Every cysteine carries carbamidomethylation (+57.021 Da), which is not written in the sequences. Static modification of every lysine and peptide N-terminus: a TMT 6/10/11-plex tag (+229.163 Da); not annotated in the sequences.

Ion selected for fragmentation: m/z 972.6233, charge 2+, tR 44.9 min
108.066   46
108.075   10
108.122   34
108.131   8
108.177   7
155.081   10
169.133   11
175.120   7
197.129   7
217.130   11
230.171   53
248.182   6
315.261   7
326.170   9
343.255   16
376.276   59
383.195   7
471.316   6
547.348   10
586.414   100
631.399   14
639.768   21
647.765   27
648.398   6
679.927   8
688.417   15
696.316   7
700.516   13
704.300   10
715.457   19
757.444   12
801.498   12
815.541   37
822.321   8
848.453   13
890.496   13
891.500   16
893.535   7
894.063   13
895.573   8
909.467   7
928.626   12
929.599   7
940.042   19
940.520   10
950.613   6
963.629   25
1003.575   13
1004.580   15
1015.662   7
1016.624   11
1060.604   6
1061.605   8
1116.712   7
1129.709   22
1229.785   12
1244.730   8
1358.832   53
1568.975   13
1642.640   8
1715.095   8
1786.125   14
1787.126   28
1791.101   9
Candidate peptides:
#1 LKDISTLEPLK [90%]
#2 IKDLSTIEPLK [10%]
Molecular formula: C81[13C]12H161N16[15N]3O24; Calculated monoisotopic mass: 1943.2275 Da; Precursor error: +2.3 ppm; Bond coverage: 9 of 10; Measured neutral mass: 1943.232 Da; Residues whose order the peaks leave open: P9-L10
Peak labels (best match): intact tag at 230.171; a1 at 315.261; b1 at 343.255; y1 at 376.276; y3 at 586.414; b8^2+ at 679.927; b2 at 700.516; y4 at 715.457; y10^2+ at 801.498; b3 at 815.541; b4 at 928.626; y6 at 929.599; p-18^2+ at 963.629; b5 at 1015.662; y7 at 1016.624; b6 at 1116.712; y8 at 1129.709; b7 at 1229.785; y9 at 1244.730; b8 at 1358.832; b10 at 1568.975

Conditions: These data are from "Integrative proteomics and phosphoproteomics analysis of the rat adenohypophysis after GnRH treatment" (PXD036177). This one is from Rattus norvegicus. Digested with trypsin. How were the spectra acquired? On Q Exactive HF, using HCD.